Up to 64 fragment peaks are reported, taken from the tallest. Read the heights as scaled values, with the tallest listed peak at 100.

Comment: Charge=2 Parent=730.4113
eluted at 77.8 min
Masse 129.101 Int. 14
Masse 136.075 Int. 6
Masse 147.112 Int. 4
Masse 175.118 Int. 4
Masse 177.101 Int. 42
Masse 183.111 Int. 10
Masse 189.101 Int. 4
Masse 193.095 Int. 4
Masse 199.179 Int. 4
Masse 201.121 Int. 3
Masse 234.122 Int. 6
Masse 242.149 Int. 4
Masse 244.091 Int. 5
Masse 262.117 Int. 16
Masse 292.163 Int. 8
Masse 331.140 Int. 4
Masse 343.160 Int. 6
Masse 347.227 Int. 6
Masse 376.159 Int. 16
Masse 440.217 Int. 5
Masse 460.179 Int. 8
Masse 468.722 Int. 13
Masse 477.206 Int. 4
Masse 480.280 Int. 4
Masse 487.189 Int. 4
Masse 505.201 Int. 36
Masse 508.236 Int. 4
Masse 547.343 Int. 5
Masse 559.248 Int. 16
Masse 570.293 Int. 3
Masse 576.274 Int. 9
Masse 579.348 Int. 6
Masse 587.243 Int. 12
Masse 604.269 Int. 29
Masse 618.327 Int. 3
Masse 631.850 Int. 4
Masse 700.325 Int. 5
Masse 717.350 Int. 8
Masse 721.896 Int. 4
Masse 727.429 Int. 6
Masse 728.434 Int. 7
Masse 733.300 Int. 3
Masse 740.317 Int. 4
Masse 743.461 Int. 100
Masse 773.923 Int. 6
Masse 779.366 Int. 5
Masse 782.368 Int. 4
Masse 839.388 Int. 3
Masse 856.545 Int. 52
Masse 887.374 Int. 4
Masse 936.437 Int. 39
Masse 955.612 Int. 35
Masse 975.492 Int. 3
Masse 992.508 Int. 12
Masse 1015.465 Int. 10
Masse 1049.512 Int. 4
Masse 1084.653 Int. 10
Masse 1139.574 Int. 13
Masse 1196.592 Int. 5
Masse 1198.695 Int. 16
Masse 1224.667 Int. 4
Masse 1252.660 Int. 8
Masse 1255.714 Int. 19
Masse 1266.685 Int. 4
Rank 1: (cam)-FGNEVIPVTVTVK (confidence 0.80)
Neutral mass: 1458.808 Da
Fragment assignments: 147.112: y1+ +K, 347.227: y3+ +TV, 547.343: y5+ +TV, 743.461: y7+ +PV, 856.545: y8+ +I, 955.612: y9+ +V, 1084.653: y10+ +E, 1198.695: y11+ +N, 1255.714: y12+ +G, 262.117: b2+ +(cam)-FG, 376.159: b3+ +N, 505.201: b4+ +E, 604.269: b5+ +V, 717.350: b6+ +I, 129.101: y1-H2O+, 487.189: b4-H2O+, 587.243: b5-NH3+, 700.325: b6-NH3+, 177.101: a1+, 234.122: a2+, 477.206: a4+, 576.274: a5+, 721.896: parent-NH3++, 183.111: internal VT-H2O, 201.121: internal VT, 244.091: internal NE, 343.160: internal NEV

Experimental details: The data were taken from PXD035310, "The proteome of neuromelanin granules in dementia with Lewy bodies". The sample derives from Homo sapiens. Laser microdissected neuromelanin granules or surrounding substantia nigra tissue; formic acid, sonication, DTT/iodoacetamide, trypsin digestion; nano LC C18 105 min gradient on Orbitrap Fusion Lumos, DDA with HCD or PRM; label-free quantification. The protease used was trypsin. Acquisition: HCD on Orbitrap Fusion Lumos.